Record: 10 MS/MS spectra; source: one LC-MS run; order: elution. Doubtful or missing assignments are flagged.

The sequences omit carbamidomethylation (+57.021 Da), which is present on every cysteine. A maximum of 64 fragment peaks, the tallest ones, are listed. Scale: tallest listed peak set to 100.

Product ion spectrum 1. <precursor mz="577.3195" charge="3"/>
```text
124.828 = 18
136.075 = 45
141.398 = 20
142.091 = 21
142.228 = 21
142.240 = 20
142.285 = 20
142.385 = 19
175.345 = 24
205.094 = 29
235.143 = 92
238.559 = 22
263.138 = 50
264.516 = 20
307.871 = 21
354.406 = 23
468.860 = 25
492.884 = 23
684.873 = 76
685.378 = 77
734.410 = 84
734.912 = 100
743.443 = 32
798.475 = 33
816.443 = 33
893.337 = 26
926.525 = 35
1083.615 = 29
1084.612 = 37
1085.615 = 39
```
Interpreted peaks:
mz,ion
798.475,y7
926.525,y9 +GA
1084.612,y11 +GT
684.873,y14^2 +GNL
734.410,y15^2 +V
263.138,b2 +VY
235.143,a2
136.075,imm Y
685.378,y14^2 M+1
734.912,y15^2 M+1
1085.615,y11 M+1
Call: VYVGNLGTGAGK[+4.0251]GELER[+6.0201]
Confidence in the match: 0.90
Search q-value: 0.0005
Species: Homo sapiens
Order not shown by the fragments: V1-Y2, G4-L6, G7-T8, G9-A10, G11-R17

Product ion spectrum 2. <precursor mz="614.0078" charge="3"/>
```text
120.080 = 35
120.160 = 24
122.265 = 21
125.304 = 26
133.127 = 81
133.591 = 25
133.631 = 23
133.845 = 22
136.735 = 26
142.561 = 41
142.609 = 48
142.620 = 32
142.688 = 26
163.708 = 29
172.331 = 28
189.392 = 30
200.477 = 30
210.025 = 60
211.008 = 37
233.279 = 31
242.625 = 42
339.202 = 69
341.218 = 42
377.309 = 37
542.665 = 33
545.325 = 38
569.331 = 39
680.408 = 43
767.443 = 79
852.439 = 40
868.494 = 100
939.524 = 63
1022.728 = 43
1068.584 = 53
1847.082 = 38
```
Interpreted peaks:
mz,ion
377.309,y3 +ILK[+4.0251]
680.408,y6 +TSD
767.443,y7 +S
868.494,y8 +T
939.524,y9 +A
1068.584,y10 +E
545.325,b5
133.127,y1-18
Call: VK[+4.0251]EPSVQEATSTSDILK[+4.0251]
Confidence in the match: 0.90
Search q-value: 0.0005
Species: Homo sapiens
Order not shown by the fragments: V1-S5, V6-Q7, T12-D14, I15-K17

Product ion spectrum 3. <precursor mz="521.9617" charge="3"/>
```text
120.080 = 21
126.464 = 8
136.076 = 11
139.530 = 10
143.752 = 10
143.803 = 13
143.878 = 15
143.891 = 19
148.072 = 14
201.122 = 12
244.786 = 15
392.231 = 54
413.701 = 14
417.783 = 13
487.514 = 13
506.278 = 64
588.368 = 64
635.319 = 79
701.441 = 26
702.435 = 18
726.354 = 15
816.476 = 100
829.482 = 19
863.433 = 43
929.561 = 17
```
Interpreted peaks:
mz,ion
392.231,y3 +PNR[+6.0201]
506.278,y4 +N
635.319,y5 +E
863.433,y7 +DI
588.368,b6
701.441,b7 +I
816.476,b8 +D
929.561,b9 +I
201.122,b4-17^2
Call: K[+4.0251]GVEGLIDIENPNR[+6.0201]
Confidence in the match: 0.90
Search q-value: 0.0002
Species: Homo sapiens
Order not shown by the fragments: K1-L6, P12-R14

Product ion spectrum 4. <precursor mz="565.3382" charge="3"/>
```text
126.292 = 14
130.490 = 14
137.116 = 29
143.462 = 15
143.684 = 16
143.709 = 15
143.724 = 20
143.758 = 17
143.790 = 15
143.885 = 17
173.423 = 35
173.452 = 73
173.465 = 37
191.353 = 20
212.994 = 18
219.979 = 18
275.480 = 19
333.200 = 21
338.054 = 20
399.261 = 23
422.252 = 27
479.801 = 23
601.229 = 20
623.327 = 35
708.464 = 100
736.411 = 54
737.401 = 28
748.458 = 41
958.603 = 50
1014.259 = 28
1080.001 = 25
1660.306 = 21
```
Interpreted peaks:
mz,ion
748.458,y6
958.603,y8 +PL
479.801,y8^2
623.327,b7
736.411,b8 +L
137.116,y1-18
Call: K[+8.0142]EAAASGLPLMVIIHK[+8.0142]
Confidence in the match: 0.60

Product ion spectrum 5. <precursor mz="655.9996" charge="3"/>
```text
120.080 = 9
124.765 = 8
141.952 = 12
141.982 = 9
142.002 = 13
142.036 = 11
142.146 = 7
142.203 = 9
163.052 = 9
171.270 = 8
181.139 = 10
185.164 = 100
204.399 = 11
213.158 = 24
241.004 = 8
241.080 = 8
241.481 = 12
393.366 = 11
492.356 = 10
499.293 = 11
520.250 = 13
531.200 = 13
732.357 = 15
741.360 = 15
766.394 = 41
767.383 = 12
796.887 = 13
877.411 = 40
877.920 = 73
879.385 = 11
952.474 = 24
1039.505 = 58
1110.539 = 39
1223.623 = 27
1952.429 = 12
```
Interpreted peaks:
mz,ion
181.139,y1 +R[+6.0201]
766.394,y6
952.474,y7 +W
1039.505,y8 +S
520.250,y8^2
1110.539,y9 +A
1223.623,y10 +L
741.360,y12^2 +EE
877.411,y15^2 +GSQ
213.158,b2 +LV
732.357,y12-18^2
796.887,y13-17^2
185.164,a2
877.920,y15^2 M+1
Call: LVGSQEELASWGHEYVR[+6.0201]
Confidence in the match: 0.90
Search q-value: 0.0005
Species: Homo sapiens
Order not shown by the fragments: L1-V2, G3-Q5, G12-V16

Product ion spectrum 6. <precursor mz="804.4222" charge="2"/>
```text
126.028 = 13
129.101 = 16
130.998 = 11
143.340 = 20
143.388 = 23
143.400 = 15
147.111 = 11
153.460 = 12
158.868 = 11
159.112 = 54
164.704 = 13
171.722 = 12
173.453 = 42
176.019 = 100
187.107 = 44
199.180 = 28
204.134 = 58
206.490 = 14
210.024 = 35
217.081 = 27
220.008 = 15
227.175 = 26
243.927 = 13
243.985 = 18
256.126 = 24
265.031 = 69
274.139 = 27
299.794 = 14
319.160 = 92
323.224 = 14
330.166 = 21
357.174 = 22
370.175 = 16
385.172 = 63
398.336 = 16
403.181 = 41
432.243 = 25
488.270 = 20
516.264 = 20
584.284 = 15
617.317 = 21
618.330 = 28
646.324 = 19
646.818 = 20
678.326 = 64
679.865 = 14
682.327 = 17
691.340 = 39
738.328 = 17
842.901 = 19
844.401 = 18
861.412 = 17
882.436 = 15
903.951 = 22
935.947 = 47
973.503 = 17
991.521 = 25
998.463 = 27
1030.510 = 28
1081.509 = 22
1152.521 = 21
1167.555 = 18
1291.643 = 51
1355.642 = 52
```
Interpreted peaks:
mz,ion
323.224,y3 +TAK[+4.0251]
617.317,y5 +YM
1030.510,y9
1167.555,y10 +H
584.284,y10^2
691.340,y12^2 +VD
227.175,b2 +LI
991.521,b9
682.327,y12-18^2
973.503,b9-18
199.180,a2
Call: LIVDHNIADYMTAK[+4.0251]
Confidence in the match: 0.35

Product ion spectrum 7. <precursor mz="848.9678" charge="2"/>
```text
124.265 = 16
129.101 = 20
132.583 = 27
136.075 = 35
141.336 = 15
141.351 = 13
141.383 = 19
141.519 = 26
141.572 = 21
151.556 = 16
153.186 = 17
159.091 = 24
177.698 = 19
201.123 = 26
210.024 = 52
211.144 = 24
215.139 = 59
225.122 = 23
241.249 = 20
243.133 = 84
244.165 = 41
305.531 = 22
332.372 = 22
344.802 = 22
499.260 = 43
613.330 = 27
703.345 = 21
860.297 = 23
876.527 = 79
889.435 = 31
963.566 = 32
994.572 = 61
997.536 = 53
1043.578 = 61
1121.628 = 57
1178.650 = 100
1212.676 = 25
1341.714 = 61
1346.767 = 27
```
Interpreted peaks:
mz,ion
876.527,y8
963.566,y9 +S
1121.628,y11 +GT
1178.650,y12 +G
1341.714,y13 +Y
243.133,b2 +EL
225.122,b2-18
215.139,a2
136.075,imm Y
Call: ELLYGGTSPTAETILK[+4.0251]
Confidence in the match: 0.90
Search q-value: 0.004
Species: Homo sapiens
Order not shown by the fragments: E1-L2, G6-T7, P9-K16

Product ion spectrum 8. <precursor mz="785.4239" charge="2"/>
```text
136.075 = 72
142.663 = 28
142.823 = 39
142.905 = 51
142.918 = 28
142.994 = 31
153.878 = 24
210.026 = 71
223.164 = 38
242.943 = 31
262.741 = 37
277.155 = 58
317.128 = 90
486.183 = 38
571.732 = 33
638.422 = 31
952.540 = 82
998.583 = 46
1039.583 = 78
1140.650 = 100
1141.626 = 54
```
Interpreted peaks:
mz,ion
952.540,y8
1039.583,y9 +S
1140.650,y10 +T
317.128,b3 +MAN
Call: MANITSSQILDQLK[+8.0142]
Confidence in the match: 0.75

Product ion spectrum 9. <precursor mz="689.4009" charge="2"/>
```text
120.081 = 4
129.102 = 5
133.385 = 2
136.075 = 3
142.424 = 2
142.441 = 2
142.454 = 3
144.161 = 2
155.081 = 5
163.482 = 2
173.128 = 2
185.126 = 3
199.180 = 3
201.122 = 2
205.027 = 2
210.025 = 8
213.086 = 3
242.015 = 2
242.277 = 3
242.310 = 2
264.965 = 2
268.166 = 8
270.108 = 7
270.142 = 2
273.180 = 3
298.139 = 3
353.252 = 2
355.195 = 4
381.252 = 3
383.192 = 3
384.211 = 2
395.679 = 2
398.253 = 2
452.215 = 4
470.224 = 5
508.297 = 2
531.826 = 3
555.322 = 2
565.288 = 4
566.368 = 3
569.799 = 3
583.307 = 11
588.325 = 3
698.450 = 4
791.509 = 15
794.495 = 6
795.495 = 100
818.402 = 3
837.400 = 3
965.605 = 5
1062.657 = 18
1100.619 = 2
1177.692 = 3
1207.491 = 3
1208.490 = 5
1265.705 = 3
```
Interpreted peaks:
mz,ion
185.126,y1 +R[+10.0083]
698.450,y6
795.495,y7 +P
398.253,y7^2
965.605,y9 +GI
1062.657,y10 +P
531.826,y10^2
1177.692,y11 +D
201.122,b2 +LS
470.224,b5 +DPG
583.307,b6 +I
298.139,b3-18
452.215,b5-18
565.288,b6-18
173.128,a2
155.081,internal PG
213.086,internal DP
268.166,internal PGI
270.108,internal DPG
381.252,internal GIPI
383.192,internal DPGI
Call: LSDPGIPITVLSR[+10.0083]
Confidence in the match: 0.99
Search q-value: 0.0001
Species: Homo sapiens
Order not shown by the fragments: L1-S2, I8-S12

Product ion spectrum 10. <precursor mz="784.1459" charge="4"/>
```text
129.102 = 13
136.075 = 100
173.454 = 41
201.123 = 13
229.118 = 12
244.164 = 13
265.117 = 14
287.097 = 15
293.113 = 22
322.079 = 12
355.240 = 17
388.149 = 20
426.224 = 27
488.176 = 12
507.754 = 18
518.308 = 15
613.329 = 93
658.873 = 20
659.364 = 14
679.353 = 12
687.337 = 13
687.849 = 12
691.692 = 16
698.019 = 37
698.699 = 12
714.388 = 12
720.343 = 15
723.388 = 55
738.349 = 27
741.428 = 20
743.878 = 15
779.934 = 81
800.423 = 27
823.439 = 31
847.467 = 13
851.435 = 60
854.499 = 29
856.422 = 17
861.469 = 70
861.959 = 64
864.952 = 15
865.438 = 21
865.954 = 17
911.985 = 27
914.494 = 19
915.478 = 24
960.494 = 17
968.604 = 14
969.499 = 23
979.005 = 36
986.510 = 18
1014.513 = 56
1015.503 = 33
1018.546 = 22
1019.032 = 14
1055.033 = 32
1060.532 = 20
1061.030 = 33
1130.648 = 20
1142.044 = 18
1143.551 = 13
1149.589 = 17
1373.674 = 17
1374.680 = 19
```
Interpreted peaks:
mz,ion
355.240,y3 +TVK[+8.0142]
518.308,y4 +Y
1149.589,y10
1373.674,y12 +SH
687.337,y12^2
743.878,y13^2 +L
800.423,y14^2 +I
864.952,y15^2 +E
914.494,y16^2 +V
979.005,y17^2 +E
1060.532,y18^2 +Y
738.349,b7
851.435,b8 +L
426.224,b8^2
1014.513,b9 +Y
507.754,b9^2
741.428,y6-18
856.422,y15-17^2
720.343,b7-18
823.439,a8
986.510,a9
136.075,imm Y
1061.030,y18^2 M+1
1374.680,y12 M+1
Call: GR[+10.0083]WPGSSLYYEVEILSHDSTSQLYTVK[+8.0142]
Confidence in the match: 0.90
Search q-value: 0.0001
Species: Homo sapiens
Order not shown by the fragments: G1-S7, S16-H17, D18-L23, T25-K27

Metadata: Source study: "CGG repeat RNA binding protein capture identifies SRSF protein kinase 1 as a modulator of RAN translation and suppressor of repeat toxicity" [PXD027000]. The sample was sourced from Homo sapiens. Conditions of this sample: strain: HEK293T; material: cells; extract: FLAG pull-down of PP7-tagged RNA. Peptides were produced with trypsin as the protease. The mass spectrometer used was Orbitrap Fusion, with HCD as the fragmentation method.